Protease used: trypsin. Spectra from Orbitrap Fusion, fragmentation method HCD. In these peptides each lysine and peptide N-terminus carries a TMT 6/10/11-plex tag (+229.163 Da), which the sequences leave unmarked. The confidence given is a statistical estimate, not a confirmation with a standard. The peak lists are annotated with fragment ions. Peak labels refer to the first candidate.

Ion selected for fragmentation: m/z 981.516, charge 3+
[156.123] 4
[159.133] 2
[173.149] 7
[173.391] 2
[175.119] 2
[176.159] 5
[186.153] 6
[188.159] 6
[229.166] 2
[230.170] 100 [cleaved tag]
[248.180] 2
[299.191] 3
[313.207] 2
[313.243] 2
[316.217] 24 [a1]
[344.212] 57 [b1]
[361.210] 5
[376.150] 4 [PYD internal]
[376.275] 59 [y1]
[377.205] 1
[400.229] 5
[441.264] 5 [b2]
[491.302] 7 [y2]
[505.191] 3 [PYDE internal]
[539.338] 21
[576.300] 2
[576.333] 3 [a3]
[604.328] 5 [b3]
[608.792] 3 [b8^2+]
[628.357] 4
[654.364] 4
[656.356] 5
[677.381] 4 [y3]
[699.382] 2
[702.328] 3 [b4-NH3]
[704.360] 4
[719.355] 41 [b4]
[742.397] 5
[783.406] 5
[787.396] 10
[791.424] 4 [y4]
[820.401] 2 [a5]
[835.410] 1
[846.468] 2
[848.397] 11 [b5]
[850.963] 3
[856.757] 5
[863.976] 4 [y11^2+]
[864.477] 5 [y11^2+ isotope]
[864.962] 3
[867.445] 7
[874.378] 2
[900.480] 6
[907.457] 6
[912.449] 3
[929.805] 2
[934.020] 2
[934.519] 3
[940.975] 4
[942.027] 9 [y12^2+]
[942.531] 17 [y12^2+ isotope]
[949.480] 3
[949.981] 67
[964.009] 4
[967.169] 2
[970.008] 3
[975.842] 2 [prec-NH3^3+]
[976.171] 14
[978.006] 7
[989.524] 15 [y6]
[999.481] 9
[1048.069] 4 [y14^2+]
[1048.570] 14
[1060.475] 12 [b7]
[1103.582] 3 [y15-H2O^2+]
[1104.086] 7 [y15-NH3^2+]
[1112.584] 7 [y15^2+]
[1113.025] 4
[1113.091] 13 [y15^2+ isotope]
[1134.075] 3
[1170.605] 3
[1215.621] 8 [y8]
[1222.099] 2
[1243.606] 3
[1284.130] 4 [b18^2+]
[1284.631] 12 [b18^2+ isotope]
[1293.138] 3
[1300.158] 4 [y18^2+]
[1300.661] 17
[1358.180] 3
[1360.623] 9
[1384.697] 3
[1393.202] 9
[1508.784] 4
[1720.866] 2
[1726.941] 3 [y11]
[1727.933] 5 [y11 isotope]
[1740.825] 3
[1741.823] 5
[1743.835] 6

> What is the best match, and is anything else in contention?
NPYDEPDRPGKPEPTNWDK
Conf.: 99%